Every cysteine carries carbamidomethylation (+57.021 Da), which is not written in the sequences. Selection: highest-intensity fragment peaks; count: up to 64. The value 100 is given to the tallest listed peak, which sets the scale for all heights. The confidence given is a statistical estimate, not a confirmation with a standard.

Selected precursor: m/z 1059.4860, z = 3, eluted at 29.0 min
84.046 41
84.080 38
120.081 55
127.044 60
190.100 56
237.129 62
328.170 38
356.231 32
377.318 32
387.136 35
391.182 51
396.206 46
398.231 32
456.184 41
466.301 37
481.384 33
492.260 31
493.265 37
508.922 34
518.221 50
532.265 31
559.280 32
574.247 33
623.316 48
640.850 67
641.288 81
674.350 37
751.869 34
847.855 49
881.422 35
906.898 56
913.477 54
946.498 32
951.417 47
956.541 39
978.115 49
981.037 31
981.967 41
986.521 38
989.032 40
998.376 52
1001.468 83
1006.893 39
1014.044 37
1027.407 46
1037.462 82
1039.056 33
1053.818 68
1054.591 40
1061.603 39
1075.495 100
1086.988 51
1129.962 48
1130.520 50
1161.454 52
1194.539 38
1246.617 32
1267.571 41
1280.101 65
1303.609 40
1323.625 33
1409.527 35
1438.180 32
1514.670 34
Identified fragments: no ion series assigned
ID: no peptide assigned

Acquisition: This sample is of Equus caballus origin. Sample conditions: material: spermatozoa; method: reversed-phase UHPLC, positive ESI, Q-TOF, auto MS/MS, label-free. Enzymatic digestion was performed using trypsin. The data were collected using CID fragmentation.